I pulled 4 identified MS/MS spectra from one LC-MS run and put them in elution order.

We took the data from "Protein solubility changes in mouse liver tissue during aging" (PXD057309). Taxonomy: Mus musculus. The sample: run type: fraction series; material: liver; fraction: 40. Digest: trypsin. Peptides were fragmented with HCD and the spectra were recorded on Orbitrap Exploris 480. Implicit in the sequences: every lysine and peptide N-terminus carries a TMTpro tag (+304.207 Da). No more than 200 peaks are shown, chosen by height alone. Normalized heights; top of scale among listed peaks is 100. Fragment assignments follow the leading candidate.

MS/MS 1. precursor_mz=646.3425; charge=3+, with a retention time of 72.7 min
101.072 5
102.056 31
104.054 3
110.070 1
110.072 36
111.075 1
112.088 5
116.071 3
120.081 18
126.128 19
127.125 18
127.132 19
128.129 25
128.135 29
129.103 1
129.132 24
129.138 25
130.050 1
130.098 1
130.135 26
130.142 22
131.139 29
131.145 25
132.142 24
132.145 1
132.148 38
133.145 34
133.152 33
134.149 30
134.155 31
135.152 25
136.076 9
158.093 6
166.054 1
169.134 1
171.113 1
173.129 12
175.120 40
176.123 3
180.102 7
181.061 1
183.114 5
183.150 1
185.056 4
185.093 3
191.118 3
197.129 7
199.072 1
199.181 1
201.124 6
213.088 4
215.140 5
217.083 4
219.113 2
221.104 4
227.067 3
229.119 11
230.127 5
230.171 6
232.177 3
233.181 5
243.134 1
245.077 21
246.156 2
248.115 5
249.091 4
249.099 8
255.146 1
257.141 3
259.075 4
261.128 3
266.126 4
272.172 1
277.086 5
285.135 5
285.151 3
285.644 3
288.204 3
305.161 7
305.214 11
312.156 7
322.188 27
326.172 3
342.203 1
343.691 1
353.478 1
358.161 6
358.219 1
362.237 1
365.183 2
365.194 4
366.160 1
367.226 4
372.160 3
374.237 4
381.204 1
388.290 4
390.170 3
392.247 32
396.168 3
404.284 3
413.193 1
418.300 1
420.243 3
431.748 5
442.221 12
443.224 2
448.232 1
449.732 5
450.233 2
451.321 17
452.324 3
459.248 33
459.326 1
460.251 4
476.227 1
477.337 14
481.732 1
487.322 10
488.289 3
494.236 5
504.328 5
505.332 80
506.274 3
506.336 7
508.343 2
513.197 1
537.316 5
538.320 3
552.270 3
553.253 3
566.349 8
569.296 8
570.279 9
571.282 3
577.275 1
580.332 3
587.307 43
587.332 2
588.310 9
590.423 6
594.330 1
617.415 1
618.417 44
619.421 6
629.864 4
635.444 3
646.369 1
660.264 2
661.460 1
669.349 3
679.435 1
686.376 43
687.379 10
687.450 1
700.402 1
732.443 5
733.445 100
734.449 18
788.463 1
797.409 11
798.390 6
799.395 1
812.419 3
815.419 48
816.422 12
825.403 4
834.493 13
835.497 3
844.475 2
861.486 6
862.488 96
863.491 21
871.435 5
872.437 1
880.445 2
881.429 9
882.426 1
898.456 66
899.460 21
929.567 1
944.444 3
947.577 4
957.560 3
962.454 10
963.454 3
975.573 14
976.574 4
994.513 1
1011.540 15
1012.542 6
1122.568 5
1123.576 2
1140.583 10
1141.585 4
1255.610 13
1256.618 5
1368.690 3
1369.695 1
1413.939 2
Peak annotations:
- y1 +R, 175.120
- y2 +F, 322.188
- y3 +H, 459.248
- y3++, 230.127
- y4 +Q, 587.307
- y5 +V, 686.376
- y5++, 343.691
- y6 +E, 815.419
- y7 +M(ox), 962.454
- y7++, 481.732
- b1 +S, 392.247
- b2 +L, 505.332
- b3 +I, 618.417
- b4 +D, 733.445
- b5 +E, 862.488
- b6 +L, 975.573
- y1-NH3, 158.093
- y2-NH3, 305.161
- y3-NH3, 442.221
- y4-H2O, 569.296
- y4-NH3, 570.279
- y4-NH3++, 285.644
- y5-NH3, 669.349
- y6-H2O, 797.409
- y6-NH3, 798.390
- y7-CH4SO, 898.456
- y7-H2O, 944.444
- y7-CH4SO++, 449.732
- y8-CH4SO, 1011.540
- y9-CH4SO, 1140.583
- y10-CH4SO, 1255.610
- y11-CH4SO, 1368.690
- b2-H2O, 487.322
- b5-H2O, 844.475
- b6-H2O, 957.560
- a2, 477.337
- a3, 590.423
- a5, 834.493
- a6, 947.577
- int. ID-CO, 201.124
- int. EL-CO, 215.140
- int. DE-CO, 217.083
- int. DE-H2O, 227.067
- int. ID, 229.119
- int. EL, 243.134
- int. DE, 245.077
- int. M(ox)E-CO, 249.091
- int. HF-CO, 257.141
- int. M(ox)E-H2O, 259.075
- int. LM(ox), 261.128
- int. QH, 266.126
- int. M(ox)E, 277.086
- int. HF, 285.135
- int. LID, 342.203
- int. IDE, 358.161
- int. VQH, 365.194
- int. ELM(ox)-H2O, 372.160
- int. ELM(ox), 390.170
- int. QHF, 413.193
- int. EVQH, 494.236
- immonium Q, 101.072
- immonium E, 102.056
- immonium M, 104.054
- immonium H, 110.072
- immonium R-NH3, 112.088
- immonium F, 120.081
- whole tag, 305.214
- reporter ion, 126.128
- reporter ion, 127.125
- reporter ion, 127.132
- reporter ion, 128.129
- reporter ion, 128.135
- reporter ion, 129.132
- reporter ion, 129.138
- reporter ion, 130.135
- reporter ion, 130.142
- reporter ion, 131.139
- reporter ion, 131.145
- reporter ion, 132.142
- reporter ion, 132.145
- reporter ion, 132.148
- reporter ion, 133.145
- reporter ion, 133.152
- reporter ion, 134.149
- reporter ion, 134.155
- reporter ion, 135.152
- immonium H M+1, 111.075
- y1 M+1, 176.123
- y3-NH3 M+1, 443.224
- y7-CH4SO++ M+1, 450.233
- y3 M+1, 460.251
- b2 M+1, 506.336
- y4-NH3 M+1, 571.282
- y4 M+1, 588.310
- b3 M+1, 619.421
- y5 M+1, 687.379
- b4 M+1, 734.449
- y6-NH3 M+1, 799.395
- y6 M+1, 816.422
- a5 M+1, 835.497
- b5 M+1, 863.491
- y7-CH4SO M+1, 899.460
- y7 M+1, 963.454
- b6 M+1, 976.574
- y8-CH4SO M+1, 1012.542
- y9-CH4SO M+1, 1141.585
- y10-CH4SO M+1, 1256.618
- y11-CH4SO M+1, 1369.695
Interpretation: SLIDELM(ox)EVQHFR (confidence 90%)
Formula: C79[13C]7H138N20[15N]2O26S | Monoisotopic mass: 1936.0049 Da | Taxon: Mus musculus

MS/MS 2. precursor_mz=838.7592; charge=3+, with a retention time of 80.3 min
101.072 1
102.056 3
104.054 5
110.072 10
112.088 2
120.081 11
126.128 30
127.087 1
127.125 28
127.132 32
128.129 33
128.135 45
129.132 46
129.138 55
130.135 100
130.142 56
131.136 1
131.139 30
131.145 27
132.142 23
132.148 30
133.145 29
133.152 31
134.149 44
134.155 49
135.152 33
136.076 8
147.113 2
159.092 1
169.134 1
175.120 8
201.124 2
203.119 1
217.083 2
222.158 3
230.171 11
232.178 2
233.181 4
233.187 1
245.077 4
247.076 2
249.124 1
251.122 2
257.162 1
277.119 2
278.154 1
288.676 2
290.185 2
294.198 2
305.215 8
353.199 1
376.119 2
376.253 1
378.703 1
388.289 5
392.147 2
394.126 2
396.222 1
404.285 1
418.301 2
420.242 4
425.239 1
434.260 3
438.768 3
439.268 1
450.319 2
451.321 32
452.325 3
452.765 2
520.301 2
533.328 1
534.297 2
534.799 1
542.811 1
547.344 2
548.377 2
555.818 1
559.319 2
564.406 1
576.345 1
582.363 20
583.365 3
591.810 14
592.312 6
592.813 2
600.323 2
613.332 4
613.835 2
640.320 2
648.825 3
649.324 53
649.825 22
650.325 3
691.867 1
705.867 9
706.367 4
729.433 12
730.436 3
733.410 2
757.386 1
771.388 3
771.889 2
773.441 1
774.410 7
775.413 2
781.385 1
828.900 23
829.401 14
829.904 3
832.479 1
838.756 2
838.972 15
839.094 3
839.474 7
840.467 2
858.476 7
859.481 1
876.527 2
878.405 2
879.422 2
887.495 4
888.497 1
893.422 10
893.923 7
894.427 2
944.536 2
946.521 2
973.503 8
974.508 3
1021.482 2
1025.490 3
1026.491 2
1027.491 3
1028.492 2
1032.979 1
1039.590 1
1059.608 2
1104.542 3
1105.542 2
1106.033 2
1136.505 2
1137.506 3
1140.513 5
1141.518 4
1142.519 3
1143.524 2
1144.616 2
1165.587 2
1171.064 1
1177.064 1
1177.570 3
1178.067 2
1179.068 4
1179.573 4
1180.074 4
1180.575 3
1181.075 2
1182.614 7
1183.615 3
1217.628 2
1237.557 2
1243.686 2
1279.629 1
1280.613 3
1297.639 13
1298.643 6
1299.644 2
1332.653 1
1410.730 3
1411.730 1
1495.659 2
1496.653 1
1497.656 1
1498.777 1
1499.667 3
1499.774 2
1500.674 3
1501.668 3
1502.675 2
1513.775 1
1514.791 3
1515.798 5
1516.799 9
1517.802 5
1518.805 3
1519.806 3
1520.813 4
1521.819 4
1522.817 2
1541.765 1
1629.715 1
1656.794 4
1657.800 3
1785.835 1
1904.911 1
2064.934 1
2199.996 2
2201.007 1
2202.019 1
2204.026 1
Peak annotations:
- y1 +K, 451.321
- y2 +M, 582.363
- y3 +F, 729.433
- y4 +E, 858.476
- y5 +D, 973.503
- y6 +M, 1104.542
- y7 +L, 1217.628
- y8 +D, 1332.653
- b1 +D, 420.242
- b2 +R, 576.345
- b2++, 288.676
- b4++ +SQ, 396.222
- b5++ +L, 452.765
- b6++ +Y, 534.297
- b7 +D, 1182.614
- b7++, 591.810
- b8 +D, 1297.639
- b8++, 649.324
- b9 +L, 1410.730
- b9++, 705.867
- b10 +M, 1541.765
- b10++, 771.388
- b11 +D, 1656.794
- b11++, 828.900
- b12 +E, 1785.835
- b12++, 893.422
- y4-H2O, 840.467
- b2-NH3, 559.319
- b4-NH3, 774.410
- b5-NH3, 887.495
- b7-NH3, 1165.587
- b8-H2O, 1279.629
- b8-NH3, 1280.613
- b8-H2O++, 640.320
- a10, 1513.775
- parent+++, 838.756
- int. DE-CO, 217.083
- int. DE, 245.077
- int. MD, 247.076
- int. EF-CO, 249.124
- int. EF, 277.119
- int. MDE, 376.119
- int. DEF, 392.147
- int. YDD, 394.126
- immonium Q, 101.072
- immonium E, 102.056
- immonium M, 104.054
- immonium R-NH3, 112.088
- immonium F, 120.081
- immonium Y, 136.076
- whole tag, 305.215
- reporter ion, 126.128
- reporter ion, 127.125
- reporter ion, 127.132
- reporter ion, 128.129
- reporter ion, 128.135
- reporter ion, 129.132
- reporter ion, 129.138
- reporter ion, 130.135
- reporter ion, 130.142
- reporter ion, 131.136
- reporter ion, 131.139
- reporter ion, 131.145
- reporter ion, 132.142
- reporter ion, 132.148
- reporter ion, 133.145
- reporter ion, 133.152
- reporter ion, 134.149
- reporter ion, 134.155
- reporter ion, 135.152
- y1 M+1, 452.325
- b6++ M+1, 534.799
- y2 M+1, 583.365
- b7++ M+1, 592.312
- b7++ M+2, 592.813
- b8++ M+1, 649.825
- b8++ M+2, 650.325
- b9++ M+1, 706.367
- y3 M+1, 730.436
- b10++ M+1, 771.889
- b4-NH3 M+1, 775.413
- b11++ M+1, 829.401
- b11++ M+2, 829.904
- parent+++ M+1, 839.094
- y4 M+1, 859.481
- b5-NH3 M+1, 888.497
- b12++ M+1, 893.923
- b12++ M+2, 894.427
- y5 M+1, 974.508
- y6 M+1, 1105.542
- b7 M+1, 1183.615
- b8 M+1, 1298.643
- b8 M+2, 1299.644
- b9 M+1, 1411.730
- b11 M+1, 1657.800
Interpretation: DRSQLYDDLMDEFMK (confidence 99%)
Formula: C97[13C]14H174N22[15N]4O35S2 | Monoisotopic mass: 2513.2427 Da | Taxon: Mus musculus

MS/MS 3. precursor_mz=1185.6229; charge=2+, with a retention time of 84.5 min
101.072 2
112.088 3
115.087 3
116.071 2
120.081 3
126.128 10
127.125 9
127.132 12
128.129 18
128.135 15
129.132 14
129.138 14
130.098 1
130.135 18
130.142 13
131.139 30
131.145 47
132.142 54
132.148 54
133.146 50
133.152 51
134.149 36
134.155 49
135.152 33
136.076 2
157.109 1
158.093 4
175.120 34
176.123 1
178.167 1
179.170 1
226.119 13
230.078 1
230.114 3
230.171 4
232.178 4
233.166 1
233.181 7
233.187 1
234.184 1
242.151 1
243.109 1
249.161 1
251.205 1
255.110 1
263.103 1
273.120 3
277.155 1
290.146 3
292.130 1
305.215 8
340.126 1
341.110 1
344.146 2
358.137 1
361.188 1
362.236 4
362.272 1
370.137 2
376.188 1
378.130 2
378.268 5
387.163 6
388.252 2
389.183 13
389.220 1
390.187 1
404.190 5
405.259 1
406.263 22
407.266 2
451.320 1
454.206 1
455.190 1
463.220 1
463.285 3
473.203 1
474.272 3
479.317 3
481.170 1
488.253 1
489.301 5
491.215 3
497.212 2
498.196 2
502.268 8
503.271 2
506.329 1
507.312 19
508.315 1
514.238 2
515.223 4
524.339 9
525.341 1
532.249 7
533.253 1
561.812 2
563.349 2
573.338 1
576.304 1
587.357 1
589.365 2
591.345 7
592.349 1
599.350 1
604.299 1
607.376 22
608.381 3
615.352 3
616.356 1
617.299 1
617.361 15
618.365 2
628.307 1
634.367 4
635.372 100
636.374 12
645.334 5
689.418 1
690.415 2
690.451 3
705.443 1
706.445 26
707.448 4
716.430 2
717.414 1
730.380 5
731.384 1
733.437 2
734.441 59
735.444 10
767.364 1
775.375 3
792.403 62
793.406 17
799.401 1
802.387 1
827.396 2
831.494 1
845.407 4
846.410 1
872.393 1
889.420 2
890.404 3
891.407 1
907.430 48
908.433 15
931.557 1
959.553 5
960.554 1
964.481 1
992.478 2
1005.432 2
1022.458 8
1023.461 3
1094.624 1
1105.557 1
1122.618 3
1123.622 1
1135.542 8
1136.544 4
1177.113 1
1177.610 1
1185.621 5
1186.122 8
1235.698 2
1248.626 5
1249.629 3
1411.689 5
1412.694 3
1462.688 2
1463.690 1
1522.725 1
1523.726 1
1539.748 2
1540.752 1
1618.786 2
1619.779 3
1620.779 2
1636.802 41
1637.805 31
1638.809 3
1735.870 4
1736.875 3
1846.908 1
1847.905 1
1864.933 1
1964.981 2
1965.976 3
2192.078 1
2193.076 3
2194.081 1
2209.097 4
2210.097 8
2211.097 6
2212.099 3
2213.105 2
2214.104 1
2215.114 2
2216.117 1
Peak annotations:
- y1 +R, 175.120
- y2 +D, 290.146
- y3 +N, 404.190
- y4 +Q, 532.249
- y5 +I, 645.334
- y6 +F, 792.403
- y7 +D, 907.430
- y8 +D, 1022.458
- y9 +L, 1135.542
- y10 +I, 1248.626
- y11 +Y, 1411.689
- y12 +Q, 1539.748
- y13 +P, 1636.802
- y14 +V, 1735.870
- y16 +TQ, 1964.981
- b1 +T, 406.263
- b2 +T, 507.312
- b3 +Q, 635.372
- b4 +V, 734.441
- b5 +P, 831.494
- b6 +Q, 959.553
- b7 +Y, 1122.618
- b8 +I, 1235.698
- y1-H2O, 157.109
- y1-NH3, 158.093
- y2-NH3, 273.120
- y3-NH3, 387.163
- y4-H2O, 514.238
- y4-NH3, 515.223
- y5-NH3, 628.307
- y6-NH3, 775.375
- y7-H2O, 889.420
- y7-NH3, 890.404
- y8-NH3, 1005.432
- y12-NH3, 1522.725
- y13-H2O, 1618.786
- y13-NH3, 1619.779
- y15-NH3, 1846.908
- b2-H2O, 489.301
- b3-H2O, 617.361
- b4-H2O, 716.430
- b4-NH3, 717.414
- a1, 378.268
- a2, 479.317
- a3, 607.376
- a4, 706.445
- a6, 931.557
- a7, 1094.624
- parent-NH3++, 1177.113
- parent++, 1185.621
- int. PQ, 226.119
- int. ND, 230.078
- int. TQ, 230.114
- int. IQ, 242.151
- int. QN, 243.109
- int. YI-CO, 249.161
- int. DF, 263.103
- int. YI, 277.155
- int. QY, 292.130
- int. LDD, 344.146
- int. QND, 358.137
- int. DFI, 376.188
- int. DDF, 378.130
- int. PQY, 389.183
- int. FIQ, 389.220
- int. VPQY, 488.253
- int. LDDF, 491.215
- int. PQYI, 502.268
- int. PQYIL, 615.352
- int. PQYILD, 730.380
- immonium Q, 101.072
- immonium R-NH3, 112.088
- immonium F, 120.081
- immonium Y, 136.076
- whole tag, 305.215
- reporter ion, 126.128
- reporter ion, 127.125
- reporter ion, 127.132
- reporter ion, 128.129
- reporter ion, 128.135
- reporter ion, 129.132
- reporter ion, 129.138
- reporter ion, 130.135
- reporter ion, 130.142
- reporter ion, 131.139
- reporter ion, 131.145
- reporter ion, 132.142
- reporter ion, 132.148
- reporter ion, 133.146
- reporter ion, 133.152
- reporter ion, 134.149
- reporter ion, 134.155
- reporter ion, 135.152
- y1 M+1, 176.123
- int. PQY M+1, 390.187
- b1 M+1, 407.266
- int. PQYI M+1, 503.271
- b2 M+1, 508.315
- y4 M+1, 533.253
- a3 M+1, 608.381
- int. PQYIL M+1, 616.356
- b3-H2O M+1, 618.365
- b3 M+1, 636.374
- a4 M+1, 707.448
- int. PQYILD M+1, 731.384
- b4 M+1, 735.444
- y6 M+1, 793.406
- y7-NH3 M+1, 891.407
- y7 M+1, 908.433
- b6 M+1, 960.554
- y8 M+1, 1023.461
- b7 M+1, 1123.622
- y9 M+1, 1136.544
- parent-NH3++ M+1, 1177.610
- parent++ M+1, 1186.122
- y10 M+1, 1249.629
- y11 M+1, 1412.694
- y12-NH3 M+1, 1523.726
- y12 M+1, 1540.752
- y13-NH3 M+1, 1620.779
- y13 M+1, 1637.805
- y13 M+2, 1638.809
- y14 M+1, 1736.875
- y15-NH3 M+1, 1847.905
- y16 M+1, 1965.976
Interpretation: TTQVPQYILDDFIQNDR (confidence 99%)
Formula: C99[13C]7H165N25[15N]2O34 | Monoisotopic mass: 2369.2188 Da | Taxon: Mus musculus

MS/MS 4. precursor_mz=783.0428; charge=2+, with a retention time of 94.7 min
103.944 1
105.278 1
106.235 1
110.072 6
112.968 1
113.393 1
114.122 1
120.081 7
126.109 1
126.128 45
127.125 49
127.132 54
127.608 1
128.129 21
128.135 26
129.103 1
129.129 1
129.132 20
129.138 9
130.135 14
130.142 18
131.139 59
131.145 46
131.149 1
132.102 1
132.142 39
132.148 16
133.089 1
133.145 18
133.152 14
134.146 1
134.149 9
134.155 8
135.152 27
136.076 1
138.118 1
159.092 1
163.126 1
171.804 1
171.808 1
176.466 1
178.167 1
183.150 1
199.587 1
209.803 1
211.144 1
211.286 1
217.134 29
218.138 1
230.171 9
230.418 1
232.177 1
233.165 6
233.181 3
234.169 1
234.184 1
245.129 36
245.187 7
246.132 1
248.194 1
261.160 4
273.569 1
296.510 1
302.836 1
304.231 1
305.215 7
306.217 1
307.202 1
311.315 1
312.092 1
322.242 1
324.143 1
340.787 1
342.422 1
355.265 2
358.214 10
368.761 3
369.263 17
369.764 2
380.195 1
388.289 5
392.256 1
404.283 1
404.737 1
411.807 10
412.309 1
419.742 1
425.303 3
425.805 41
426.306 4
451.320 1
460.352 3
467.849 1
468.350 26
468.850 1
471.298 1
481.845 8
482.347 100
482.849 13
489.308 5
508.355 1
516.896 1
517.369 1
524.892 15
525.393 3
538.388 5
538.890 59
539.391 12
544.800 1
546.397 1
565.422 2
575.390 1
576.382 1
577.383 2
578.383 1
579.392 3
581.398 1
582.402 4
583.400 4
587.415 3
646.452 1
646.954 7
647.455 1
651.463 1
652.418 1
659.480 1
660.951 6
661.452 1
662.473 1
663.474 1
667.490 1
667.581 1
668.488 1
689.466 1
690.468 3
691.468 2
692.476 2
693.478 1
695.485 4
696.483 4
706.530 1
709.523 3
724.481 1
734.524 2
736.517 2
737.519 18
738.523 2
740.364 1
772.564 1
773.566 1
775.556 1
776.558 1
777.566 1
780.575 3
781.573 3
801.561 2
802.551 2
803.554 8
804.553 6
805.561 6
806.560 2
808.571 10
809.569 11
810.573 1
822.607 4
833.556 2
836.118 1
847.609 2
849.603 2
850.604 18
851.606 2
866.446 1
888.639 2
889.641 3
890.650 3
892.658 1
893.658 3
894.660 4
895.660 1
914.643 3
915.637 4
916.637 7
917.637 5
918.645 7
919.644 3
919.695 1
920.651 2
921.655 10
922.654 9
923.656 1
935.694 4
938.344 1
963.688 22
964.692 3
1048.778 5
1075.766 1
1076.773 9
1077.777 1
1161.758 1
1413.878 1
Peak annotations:
- y2 +LL, 245.187
- y3 +F, 392.256
- y4 +P, 489.308
- b1 +K, 737.519
- b2 +I, 850.604
- b3 +L, 963.688
- b4 +I, 1076.773
- b4++, 538.890
- b5++ +P, 587.415
- b6++ +F, 660.951
- y4-H2O, 471.298
- a1, 709.523
- a2, 822.607
- a3, 935.694
- a4, 1048.778
- int. IPF, 358.214
- immonium F, 120.081
- whole tag, 305.215
- reporter ion, 126.128
- reporter ion, 127.125
- reporter ion, 127.132
- reporter ion, 128.129
- reporter ion, 128.135
- reporter ion, 129.129
- reporter ion, 129.132
- reporter ion, 129.138
- reporter ion, 130.135
- reporter ion, 130.142
- reporter ion, 131.139
- reporter ion, 131.145
- reporter ion, 131.149
- reporter ion, 132.142
- reporter ion, 132.148
- reporter ion, 133.145
- reporter ion, 133.152
- reporter ion, 134.146
- reporter ion, 134.149
- reporter ion, 134.155
- reporter ion, 135.152
- whole tag M+1, 306.217
- b4++ M+1, 539.391
- b6++ M+1, 661.452
- b1 M+1, 738.523
- b2 M+1, 851.606
- b3 M+1, 964.692
- b4 M+1, 1077.777
Interpretation: KILIPFLL (confidence 98%)
Formula: C66[13C]14H135N11[15N]4O15 | Monoisotopic mass: 1564.0613 Da | Taxon: Mus musculus